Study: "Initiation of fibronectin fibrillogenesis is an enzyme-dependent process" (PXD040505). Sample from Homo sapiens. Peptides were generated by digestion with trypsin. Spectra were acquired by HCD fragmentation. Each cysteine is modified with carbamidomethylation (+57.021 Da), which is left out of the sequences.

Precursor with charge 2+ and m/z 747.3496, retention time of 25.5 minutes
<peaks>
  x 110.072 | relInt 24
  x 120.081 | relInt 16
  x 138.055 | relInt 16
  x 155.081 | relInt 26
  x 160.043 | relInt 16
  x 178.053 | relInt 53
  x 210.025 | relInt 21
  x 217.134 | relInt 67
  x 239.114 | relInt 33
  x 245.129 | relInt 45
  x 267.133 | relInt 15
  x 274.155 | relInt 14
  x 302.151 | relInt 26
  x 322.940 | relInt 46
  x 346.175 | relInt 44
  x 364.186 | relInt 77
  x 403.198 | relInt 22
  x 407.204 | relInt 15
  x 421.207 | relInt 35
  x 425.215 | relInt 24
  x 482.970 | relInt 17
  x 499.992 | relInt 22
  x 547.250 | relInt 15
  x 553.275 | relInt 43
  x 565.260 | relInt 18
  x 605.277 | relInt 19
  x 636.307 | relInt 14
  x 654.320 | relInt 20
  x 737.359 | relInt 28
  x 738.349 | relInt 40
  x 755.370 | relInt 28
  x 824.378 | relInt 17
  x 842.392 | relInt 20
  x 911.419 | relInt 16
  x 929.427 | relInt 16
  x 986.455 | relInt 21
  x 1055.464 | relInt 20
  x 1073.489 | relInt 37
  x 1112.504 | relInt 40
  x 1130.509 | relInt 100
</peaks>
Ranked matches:
#1 HTSVQTTSSGSGPFT [very high, 99%]
Modifications: none | Calculated mass: 1492.6794 Da | Precursor mass error: +3.5 ppm | Intensity explained: 83% | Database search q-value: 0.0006 | Organism: Homo sapiens | Peptide ends: one end was not made by the enzyme
Peak assignments:
H immonium	110.07
F immonium	120.08
int. GP	155.08
int. PF-28	217.13
b2	239.11
int. PF	245.13
y2	267.13
int. GPF	302.15
y3-18	346.18
y3	364.19
y4-18	403.20
b4-18	407.20
y4	421.21
b4	425.22
y6-18	547.25
b5	553.28
y6	565.26
b13-18^2+	605.28
b6-18	636.31
b6	654.32
b7-18	737.36
prec-18^2+	738.35
b7	755.37
b8-18	824.38
b8	842.39
b9-18	911.42
b9	929.43
b10	986.46
b11-18	1055.46
b11	1073.49
b12-18	1112.50
b12	1130.51